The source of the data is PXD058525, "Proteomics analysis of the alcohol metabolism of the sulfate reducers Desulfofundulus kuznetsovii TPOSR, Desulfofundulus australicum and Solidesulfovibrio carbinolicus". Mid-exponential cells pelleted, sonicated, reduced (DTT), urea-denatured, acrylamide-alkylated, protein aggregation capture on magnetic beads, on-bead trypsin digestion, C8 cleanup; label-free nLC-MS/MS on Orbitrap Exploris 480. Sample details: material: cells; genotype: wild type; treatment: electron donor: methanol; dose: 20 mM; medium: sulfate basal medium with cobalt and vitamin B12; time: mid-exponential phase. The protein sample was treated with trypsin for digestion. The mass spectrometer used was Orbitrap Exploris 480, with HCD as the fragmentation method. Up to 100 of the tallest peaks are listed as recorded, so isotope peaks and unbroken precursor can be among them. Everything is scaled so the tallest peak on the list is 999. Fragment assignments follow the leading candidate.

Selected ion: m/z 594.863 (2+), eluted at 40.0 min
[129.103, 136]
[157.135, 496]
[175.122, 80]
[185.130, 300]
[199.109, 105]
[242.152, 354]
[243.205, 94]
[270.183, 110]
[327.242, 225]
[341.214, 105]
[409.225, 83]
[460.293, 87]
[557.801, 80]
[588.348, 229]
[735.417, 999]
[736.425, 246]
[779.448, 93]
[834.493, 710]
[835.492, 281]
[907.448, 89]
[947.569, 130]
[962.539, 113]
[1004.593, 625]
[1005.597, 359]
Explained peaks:
a2	157.135
y1	175.122
b2	185.130
b3	242.152
int GLV	270.183
y7-NH3++	409.225
y4	460.293
y5	588.348
y6	735.417
y6 iso1	736.425
y7	834.493
y7 iso1	835.492
y8	947.569
y9	1004.593
y9 iso1	1005.597
Interpretation: ALGLVFQALTR
P(correct): 99%
Alternatives: none found
PTMs: none | Elemental formula: C55H93N15O14 | Theoretical neutral mass: 1187.7026 Da | Matched intensity: 83% | Protein: Phosphate uptake regulator PhoU (C3Y92_05230, A0A4P6HJB1) | Residues: 124-134